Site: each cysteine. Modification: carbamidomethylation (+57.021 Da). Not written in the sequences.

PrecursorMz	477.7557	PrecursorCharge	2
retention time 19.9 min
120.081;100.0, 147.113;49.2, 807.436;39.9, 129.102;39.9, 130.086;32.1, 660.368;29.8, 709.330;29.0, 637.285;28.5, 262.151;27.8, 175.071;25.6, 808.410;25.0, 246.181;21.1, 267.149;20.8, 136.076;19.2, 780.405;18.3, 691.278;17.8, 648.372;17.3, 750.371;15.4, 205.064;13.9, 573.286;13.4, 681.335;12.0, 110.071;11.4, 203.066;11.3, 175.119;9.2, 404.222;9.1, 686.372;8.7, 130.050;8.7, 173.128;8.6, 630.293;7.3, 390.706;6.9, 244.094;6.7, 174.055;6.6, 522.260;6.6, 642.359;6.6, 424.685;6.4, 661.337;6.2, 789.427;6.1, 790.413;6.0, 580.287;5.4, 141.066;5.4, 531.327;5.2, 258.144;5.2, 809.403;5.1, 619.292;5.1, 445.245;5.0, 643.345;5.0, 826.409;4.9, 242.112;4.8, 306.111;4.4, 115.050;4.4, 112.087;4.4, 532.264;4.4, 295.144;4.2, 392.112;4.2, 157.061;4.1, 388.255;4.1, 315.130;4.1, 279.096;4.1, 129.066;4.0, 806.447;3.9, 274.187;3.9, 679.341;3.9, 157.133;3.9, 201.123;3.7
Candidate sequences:
#1 FFEREVK	99%
Mods: none | Calculated mass: 953.4971 Da | Matched intensity: 50% | Bond coverage: 6 of 6 | Measured neutral mass: 953.497 Da | Order not fixed by the main ion series: none
Peak annotations:
120.081;100.0 [Imm-F], 147.113;49.2 [y1], 807.436;39.9 [y6], 129.102;39.9 [y1-H2O], 130.086;32.1 [y1-NH3], 660.368;29.8 [y5], 709.330;29.0 [b5], 637.285;28.5 [n/a], 262.151;27.8 [n/a], 175.071;25.6 [n/a], 808.410;25.0 [n/a], 246.181;21.1 [y2], 267.149;20.8 [a2], 136.076;19.2 [n/a], 780.405;18.3 [n/a], 691.278;17.8 [n/a], 648.372;17.3 [n/a], 750.371;15.4 [n/a], 205.064;13.9 [n/a], 573.286;13.4 [n/a], 681.335;12.0 [a5], 110.071;11.4 [n/a], 203.066;11.3 [n/a], 175.119;9.2 [n/a], 404.222;9.1 [y6++], 686.372;8.7 [n/a], 130.050;8.7 [n/a], 173.128;8.6 [n/a], 630.293;7.3 [n/a], 390.706;6.9 [n/a], 244.094;6.7 [n/a], 174.055;6.6 [n/a], 522.260;6.6 [n/a], 642.359;6.6 [y5-H2O], 424.685;6.4 [n/a], 661.337;6.2 [n/a], 789.427;6.1 [y6-H2O], 790.413;6.0 [y6-NH3], 580.287;5.4 [b4], 141.066;5.4 [n/a], 531.327;5.2 [y4], 258.144;5.2 [n/a], 809.403;5.1 [n/a], 619.292;5.1 [n/a], 445.245;5.0 [n/a], 643.345;5.0 [y5-NH3], 826.409;4.9 [n/a], 242.112;4.8 [n/a], 306.111;4.4 [n/a], 115.050;4.4 [n/a], 112.087;4.4 [Imm-R-NH3], 532.264;4.4 [n/a], 295.144;4.2 [b2], 392.112;4.2 [n/a], 157.061;4.1 [n/a], 388.255;4.1 [n/a], 315.130;4.1 [n/a], 279.096;4.1 [n/a], 129.066;4.0 [n/a], 806.447;3.9 [n/a], 274.187;3.9 [n/a], 679.341;3.9 [n/a], 157.133;3.9 [n/a], 201.123;3.7 [n/a]

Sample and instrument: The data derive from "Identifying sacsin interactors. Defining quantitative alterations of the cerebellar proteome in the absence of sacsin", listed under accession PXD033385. The study covers Homo sapiens and Mus musculus. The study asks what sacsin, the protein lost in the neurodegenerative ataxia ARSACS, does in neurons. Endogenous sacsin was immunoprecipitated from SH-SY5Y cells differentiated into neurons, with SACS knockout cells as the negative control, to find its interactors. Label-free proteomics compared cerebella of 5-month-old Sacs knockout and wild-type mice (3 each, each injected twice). Recorded for this sample: strain: C57BL/6; material: cerebellum; genotype: Sacs knockout; extract: whole tissue lysate (8 M urea); method: Orbitrap Exploris 480. Enzymatic digestion was performed using trypsin. MS/MS fragmentation: HCD.